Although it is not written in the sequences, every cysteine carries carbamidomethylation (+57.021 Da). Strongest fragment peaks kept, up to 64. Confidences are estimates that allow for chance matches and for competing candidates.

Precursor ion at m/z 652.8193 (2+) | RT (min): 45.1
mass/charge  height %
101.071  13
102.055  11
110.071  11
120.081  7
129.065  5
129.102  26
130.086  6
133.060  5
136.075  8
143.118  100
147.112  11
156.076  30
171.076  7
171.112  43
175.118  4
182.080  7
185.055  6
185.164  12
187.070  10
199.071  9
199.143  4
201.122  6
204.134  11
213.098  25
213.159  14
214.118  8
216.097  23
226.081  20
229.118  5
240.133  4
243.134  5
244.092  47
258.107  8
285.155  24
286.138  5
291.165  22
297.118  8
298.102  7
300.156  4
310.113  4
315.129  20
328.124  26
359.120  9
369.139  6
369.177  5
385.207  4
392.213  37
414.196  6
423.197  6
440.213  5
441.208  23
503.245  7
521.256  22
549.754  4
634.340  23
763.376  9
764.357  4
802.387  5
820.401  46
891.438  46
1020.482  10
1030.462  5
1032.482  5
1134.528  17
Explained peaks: 147.11 [y1 +K], 204.13 [y2 +G], 291.17 [y3 +S], 392.21 [y4 +T], 521.26 [y5 +E], 634.34 [y6 +I], 763.38 [y7 +E], 820.40 [y8 +G], 891.44 [y9 +A], 1020.48 [y10 +E], 1134.53 [y11 +N], 171.11 [b2 +AV], 285.16 [b3 +N], 414.20 [b4 +E], 129.10 [y1-H2O], 130.09 [y1-NH3], 503.25 [y5-H2O], 802.39 [y8-H2O], 143.12 [a2], 101.07 [internal AG-CO], 129.07 [internal AG], 187.07 [internal GE], 214.12 [internal VN], 216.10 [internal NE-CO], 226.08 [internal NE-H2O], 243.13 [internal EI], 244.09 [internal NE], 258.11 [internal EAG], 297.12 [internal NEA-H2O], 300.16 [internal GEI], 315.13 [internal NEA], 102.06 [imm. E]
Assignment: AVNEAGEIETSGK
Match confidence: confident
Mods: none
Calculated monoisotopic mass: 1303.6256 Da
Precursor error: -1.2 ppm
Intensity explained: 70%
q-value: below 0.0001
Protein: Titin isoform X1 (ttn.2, A0AC58GHF7)
Residues: 29303-29315
Taxon: Danio rerio
Measured neutral mass: 1303.624 Da
Stretches of unproven order: A1-V2

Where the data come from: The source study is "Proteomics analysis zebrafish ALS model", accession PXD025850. The sample analysed here came from Danio rerio. Larvae lysed, TCA/acetone precipitation, urea, DTT reduction, iodoacetamide alkylation, trypsin digestion, C18 ZipTip cleanup; Easy-nLC II nanoLC on C18 column coupled to Q Exactive, data-dependent top17, 140 min gradient. The sample: material: whole larvae; time: 6 days post fertilization. Protein cleavage by trypsin. The measurements were made on Q Exactive.